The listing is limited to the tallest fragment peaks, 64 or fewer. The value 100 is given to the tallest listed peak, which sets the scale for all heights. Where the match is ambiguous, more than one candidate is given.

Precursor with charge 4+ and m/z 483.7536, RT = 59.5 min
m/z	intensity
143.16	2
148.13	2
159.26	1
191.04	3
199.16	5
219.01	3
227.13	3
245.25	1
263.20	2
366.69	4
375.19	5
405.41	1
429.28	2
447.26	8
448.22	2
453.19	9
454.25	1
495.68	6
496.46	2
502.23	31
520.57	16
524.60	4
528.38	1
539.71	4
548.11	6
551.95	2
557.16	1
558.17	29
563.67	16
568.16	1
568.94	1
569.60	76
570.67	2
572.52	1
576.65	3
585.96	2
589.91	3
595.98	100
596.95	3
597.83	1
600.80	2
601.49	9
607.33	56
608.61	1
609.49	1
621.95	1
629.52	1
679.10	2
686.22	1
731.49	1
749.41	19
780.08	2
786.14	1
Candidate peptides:
1. GKWTAQNALEM(+15.99)GTPVSLI 20%
2. QKEESKGN(+0.98)TAQVELIKE 20%
3. Q(+0.98)KEESKGNTAQVELIKE 5%
4. QKEESKGNTAQ(+0.98)VELIKE 5%
Observed mass: 1930.985 Da
Peak assignments, taking the likeliest candidate:
227.13 → y2-H2O
429.28 → b8++

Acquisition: The sample was taken from Schizosaccharomyces pombe OY26. The proteins were cleaved with Glu-C. The peptide ions were fragmented by CID; the mass spectrometer was LTQ Orbitrap Elite. Fragment tolerance: 0.5 m/z.